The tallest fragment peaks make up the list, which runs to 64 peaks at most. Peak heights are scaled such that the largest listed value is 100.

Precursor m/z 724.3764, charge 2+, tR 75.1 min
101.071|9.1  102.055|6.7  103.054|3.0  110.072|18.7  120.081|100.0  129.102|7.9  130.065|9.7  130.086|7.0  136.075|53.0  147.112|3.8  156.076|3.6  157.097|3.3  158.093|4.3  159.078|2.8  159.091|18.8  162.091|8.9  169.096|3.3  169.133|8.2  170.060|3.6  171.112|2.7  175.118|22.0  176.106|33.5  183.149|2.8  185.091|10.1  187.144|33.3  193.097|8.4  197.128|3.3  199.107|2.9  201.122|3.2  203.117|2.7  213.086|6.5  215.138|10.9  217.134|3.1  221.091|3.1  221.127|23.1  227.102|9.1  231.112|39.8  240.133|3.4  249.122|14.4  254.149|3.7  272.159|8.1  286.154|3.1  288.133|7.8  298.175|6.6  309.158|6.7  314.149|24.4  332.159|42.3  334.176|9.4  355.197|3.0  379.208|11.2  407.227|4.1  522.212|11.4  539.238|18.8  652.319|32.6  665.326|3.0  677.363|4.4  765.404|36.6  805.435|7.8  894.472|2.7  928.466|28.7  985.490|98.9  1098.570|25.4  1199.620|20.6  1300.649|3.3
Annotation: 175.118 [y1 +R] | 379.208 [y3 +GF] | 539.238 [y4 +C[Carbamidomethyl]] | 652.319 [y5 +I] | 765.404 [y6 +L] | 928.466 [y7 +Y] | 985.490 [y8 +G] | 1098.570 [y9 +L] | 1199.620 [y10 +T] | 249.122 [b2 +FT] | 158.093 [y1-NH3] | 522.212 [y4-NH3] | 231.112 [b2-H2O] | 332.159 [b3-H2O] | 665.326 [b6-H2O] | 221.127 [a2] | 171.112 [internal LG] | 187.144 [internal TL-CO] | 193.097 [internal GY-CO] | 197.128 [internal TL-H2O] | 215.138 [internal TL] | 221.091 [internal GY] | 254.149 [internal TLG-H2O] | 272.159 [internal TLG] | 334.176 [internal LGY] | 120.081 [imm F] | 136.075 [imm Y]
Shortlist: {"FTTLGYLIC[Carbamidomethyl]GFR": "almost certain, 99%"}
Formula: C68H102N16O17S; Theoretical neutral mass: 1446.7330 Da; Precursor error: +3.7 ppm; Cleavages seen: 9 of 11; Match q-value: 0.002; Observed mass: 1446.738 Da; Termini: one end was not made by the enzyme

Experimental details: Proteins were subjected to digestion with trypsin. Fragmentation by HCD; spectra measured on Q Exactive.